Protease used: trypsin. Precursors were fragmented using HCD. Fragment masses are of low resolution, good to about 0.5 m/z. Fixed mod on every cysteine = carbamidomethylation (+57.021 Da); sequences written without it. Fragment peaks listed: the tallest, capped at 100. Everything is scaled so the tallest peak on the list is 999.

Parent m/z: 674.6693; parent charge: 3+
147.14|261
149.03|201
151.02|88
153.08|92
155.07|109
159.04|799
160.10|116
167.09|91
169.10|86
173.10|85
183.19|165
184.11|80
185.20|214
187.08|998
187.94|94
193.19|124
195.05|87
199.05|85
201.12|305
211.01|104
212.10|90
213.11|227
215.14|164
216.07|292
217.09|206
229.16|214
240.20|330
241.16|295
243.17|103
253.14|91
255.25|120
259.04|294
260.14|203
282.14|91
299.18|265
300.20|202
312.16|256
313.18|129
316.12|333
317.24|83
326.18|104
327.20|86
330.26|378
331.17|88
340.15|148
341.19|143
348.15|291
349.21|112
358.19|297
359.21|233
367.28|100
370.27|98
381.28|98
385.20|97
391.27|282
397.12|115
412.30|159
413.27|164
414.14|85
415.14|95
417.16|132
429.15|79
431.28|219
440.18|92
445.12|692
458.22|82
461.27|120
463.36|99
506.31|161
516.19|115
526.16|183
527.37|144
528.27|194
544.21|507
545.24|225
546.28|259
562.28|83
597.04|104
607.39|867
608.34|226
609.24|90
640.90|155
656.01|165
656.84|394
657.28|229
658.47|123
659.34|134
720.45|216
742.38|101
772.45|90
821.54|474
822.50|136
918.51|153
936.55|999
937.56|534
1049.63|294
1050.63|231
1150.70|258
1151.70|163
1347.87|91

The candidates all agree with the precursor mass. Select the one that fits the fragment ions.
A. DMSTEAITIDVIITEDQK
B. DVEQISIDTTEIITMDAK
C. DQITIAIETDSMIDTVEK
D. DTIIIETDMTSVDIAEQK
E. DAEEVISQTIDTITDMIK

Answer: E

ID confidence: high
Matched peaks: y1 +K = 147.14, y3 +MI = 391.27, y4 +D = 506.31, y5 +T = 607.39, y6 +I = 720.45, y7 +T = 821.54, y8 +D = 936.55, y9 +I = 1049.63, y10 +T = 1150.70, b2 +DA = 187.08, b3 +E = 316.12, b4 +E = 445.12, b5 +V = 544.21, b6 +I = 657.28, y2-NH3 = 243.17, b2-H2O = 169.10, a2 = 159.04, a4 = 417.16, y16++ or y8-H2O = 918.51, b5 M+1 = 545.24, y5 M+1 = 608.34, b6 M+1 = 658.47, y7 M+1 = 822.50, y8 M+1 = 937.56, y9 M+1 = 1050.63, y10 M+1 = 1151.70